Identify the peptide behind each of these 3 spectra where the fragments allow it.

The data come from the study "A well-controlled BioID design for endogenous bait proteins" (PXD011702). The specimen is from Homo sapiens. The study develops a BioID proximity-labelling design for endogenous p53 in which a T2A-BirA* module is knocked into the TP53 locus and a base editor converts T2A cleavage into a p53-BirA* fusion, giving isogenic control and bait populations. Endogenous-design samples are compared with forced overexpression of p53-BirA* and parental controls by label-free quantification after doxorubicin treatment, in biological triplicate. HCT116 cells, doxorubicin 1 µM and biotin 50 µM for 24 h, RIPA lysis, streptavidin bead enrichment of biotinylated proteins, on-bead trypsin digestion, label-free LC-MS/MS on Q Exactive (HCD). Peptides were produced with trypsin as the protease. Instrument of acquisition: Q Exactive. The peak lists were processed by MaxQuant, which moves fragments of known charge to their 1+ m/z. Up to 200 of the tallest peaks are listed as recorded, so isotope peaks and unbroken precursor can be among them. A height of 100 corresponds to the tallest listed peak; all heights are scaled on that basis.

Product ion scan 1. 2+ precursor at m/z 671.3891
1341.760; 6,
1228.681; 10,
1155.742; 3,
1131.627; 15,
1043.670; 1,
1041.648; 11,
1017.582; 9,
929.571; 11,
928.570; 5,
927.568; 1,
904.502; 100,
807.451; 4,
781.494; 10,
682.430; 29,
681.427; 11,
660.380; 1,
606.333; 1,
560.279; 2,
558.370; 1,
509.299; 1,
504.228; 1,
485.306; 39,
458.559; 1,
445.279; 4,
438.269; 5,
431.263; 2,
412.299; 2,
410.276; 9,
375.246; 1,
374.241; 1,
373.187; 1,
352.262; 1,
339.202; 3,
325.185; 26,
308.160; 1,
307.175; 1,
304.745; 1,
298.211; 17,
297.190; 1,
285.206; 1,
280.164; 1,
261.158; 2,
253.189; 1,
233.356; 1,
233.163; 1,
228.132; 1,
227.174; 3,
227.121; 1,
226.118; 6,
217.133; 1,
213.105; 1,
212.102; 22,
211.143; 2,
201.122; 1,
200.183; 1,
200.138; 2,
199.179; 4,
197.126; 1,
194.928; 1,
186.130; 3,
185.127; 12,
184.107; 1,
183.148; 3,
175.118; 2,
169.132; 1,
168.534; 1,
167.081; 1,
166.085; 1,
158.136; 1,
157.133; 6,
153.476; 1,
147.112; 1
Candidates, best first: no peptide assigned
Neutral mass: 1340.764 Da

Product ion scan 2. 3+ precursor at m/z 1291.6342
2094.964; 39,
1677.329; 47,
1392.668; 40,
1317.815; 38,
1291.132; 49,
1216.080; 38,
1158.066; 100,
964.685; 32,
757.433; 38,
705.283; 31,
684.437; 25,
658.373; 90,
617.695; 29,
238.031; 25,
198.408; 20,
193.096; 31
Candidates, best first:
  GYQGDPSSALLELLDPEQNANFLDHYLDVPVDLSK | toss-up, 60%
Neutral mass: 3871.881 Da
Peak identities: a2 (193.096), y6 (658.373), b7 (705.283), y7 (757.433), y24²⁺ (1392.668)

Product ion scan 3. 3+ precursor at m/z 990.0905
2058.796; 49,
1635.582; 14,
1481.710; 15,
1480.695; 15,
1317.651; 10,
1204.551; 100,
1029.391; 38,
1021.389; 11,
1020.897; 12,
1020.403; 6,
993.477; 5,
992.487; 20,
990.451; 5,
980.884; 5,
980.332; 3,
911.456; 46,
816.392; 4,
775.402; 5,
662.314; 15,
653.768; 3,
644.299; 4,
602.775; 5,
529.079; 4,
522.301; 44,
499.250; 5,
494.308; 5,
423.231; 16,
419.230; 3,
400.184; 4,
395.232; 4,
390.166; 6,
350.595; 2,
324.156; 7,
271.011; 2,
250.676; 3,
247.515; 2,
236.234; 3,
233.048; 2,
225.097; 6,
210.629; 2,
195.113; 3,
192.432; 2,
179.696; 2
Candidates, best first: no peptide assigned
Neutral mass: 2967.250 Da